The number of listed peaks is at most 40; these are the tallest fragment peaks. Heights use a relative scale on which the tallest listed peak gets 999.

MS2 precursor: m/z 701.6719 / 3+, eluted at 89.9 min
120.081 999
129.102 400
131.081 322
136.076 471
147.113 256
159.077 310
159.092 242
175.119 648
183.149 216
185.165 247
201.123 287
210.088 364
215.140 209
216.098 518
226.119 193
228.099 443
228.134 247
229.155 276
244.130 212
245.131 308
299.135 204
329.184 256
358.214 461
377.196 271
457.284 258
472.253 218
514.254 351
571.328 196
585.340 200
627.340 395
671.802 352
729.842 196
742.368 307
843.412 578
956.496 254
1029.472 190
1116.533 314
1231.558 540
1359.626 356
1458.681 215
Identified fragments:
  175.12 y1 +R
  377.20 y3 +AM
  514.25 y4 +H
  627.34 y5 +L
  742.37 y6 +D
  843.41 y7 +T
  956.50 y8 +L
  1116.53 y9 +C[Carbamidomethyl]
  1231.56 y10 +D
  1359.63 y11 +Q
  1458.68 y12 +V
  729.84 y12++
  159.08 b2 +GT
  671.80 y11-NH3++
  228.10 b3-H2O
  299.14 b4-H2O
  131.08 a2
  215.14 internal-LT
  216.10 internal-SQ
  228.13 internal-VQ
  329.18 internal-SQI
Proposed sequence: GTSASQIVQDC[Carbamidomethyl]LTDLHAMR
Certainty: confident
Chemical formula: C85H143N27O31S2
Backbone bonds with an ion: 12 of 18
Source protein: Ribosome production factor 2 homolog (RPF2, A0ABP0C6K1)
Position in protein: 35-53

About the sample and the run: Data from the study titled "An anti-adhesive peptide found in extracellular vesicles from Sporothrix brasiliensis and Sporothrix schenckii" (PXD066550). This sample is of Sporothrix sp. origin. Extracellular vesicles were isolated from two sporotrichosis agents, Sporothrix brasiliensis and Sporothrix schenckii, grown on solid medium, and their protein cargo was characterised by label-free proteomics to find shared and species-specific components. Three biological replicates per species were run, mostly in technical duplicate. Proteolysis was carried out with trypsin. The measurements used Orbitrap Exploris 480 as the mass spectrometer and HCD for fragmentation.